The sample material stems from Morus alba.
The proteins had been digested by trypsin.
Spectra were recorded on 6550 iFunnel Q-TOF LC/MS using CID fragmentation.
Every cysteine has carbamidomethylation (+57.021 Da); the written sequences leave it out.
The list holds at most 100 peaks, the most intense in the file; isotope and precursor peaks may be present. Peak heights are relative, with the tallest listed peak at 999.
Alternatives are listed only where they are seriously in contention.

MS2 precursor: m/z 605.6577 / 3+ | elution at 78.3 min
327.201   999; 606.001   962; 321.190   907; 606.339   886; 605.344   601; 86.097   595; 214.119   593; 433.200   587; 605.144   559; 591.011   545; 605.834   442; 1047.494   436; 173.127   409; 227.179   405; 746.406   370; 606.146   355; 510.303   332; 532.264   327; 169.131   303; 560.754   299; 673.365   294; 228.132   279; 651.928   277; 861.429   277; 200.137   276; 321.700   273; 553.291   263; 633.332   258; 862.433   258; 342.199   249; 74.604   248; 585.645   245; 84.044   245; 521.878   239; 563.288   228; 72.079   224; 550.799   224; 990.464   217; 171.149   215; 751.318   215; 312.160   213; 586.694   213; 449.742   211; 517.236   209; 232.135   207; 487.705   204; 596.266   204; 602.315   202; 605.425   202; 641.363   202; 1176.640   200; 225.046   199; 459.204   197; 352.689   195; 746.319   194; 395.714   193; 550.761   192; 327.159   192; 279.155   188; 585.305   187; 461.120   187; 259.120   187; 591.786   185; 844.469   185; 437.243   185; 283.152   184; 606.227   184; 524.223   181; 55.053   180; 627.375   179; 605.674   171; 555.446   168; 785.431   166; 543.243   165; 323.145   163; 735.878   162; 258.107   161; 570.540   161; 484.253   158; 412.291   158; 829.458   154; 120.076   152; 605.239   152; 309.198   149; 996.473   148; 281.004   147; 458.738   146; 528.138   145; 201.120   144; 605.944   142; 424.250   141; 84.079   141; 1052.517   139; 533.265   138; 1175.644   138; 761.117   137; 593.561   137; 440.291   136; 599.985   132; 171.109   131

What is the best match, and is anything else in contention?
NLVTVVAAGEDLTVEER
Posterior probability: 0.99
Alternative assignments: none found

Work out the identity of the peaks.
433.200 is y3; 532.264 is y4; 633.332 is y5; 746.406 is y6; 861.429 is y7; 990.464 is y8; 1047.494 is y9; 228.132 is b2; 327.201 is b3; 550.761 is y10-H2O++; 735.878 is y14-H2O++; 309.198 is b3-H2O; 1052.517 is b11-NH3; 200.137 is a2; 599.985 is precursor-NH3+++; 258.107 is AGE internal; 459.204 is EDLT internal; 72.079 is V immonium; 84.044 is E-H2O immonium; 86.097 is L/I immonium; 533.265 is y4 iso1; 862.433 is y7 iso1